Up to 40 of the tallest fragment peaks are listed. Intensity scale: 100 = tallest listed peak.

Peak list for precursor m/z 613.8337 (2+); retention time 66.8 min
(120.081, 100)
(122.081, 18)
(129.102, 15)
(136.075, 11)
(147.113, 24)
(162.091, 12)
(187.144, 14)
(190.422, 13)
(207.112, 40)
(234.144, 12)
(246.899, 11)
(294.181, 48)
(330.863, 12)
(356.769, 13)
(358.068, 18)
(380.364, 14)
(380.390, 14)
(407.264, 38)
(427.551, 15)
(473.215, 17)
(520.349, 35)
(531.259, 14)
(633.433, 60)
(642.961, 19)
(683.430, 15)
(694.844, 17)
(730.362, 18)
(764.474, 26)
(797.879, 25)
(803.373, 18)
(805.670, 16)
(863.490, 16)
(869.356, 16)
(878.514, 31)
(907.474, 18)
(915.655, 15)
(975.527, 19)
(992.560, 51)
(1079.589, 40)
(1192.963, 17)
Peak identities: 147.11 y1 +K | 294.18 y2 +F | 407.26 y3 +I | 520.35 y4 +I | 633.43 y5 +I | 764.47 y6 +M | 878.51 y7 +N | 992.56 y8 +N | 1079.59 y9 +S | 129.10 y1-H2O | 975.53 y8-NH3 | 803.37 b7-NH3 | 207.11 a2 | 473.22 internal NNMI | 120.08 Imm-F
Best candidate: FSNNMIIIFK
Confidence: 99%
Modifications: none | Monoisotopic mass: 1225.6529 Da | Intensity explained: 60%

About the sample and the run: The sample was taken from Staphylococcus aureus. The sample: extract: insoluble protein fraction, trypsin digest. Proteolysis: trypsin. Instrument: Q Exactive.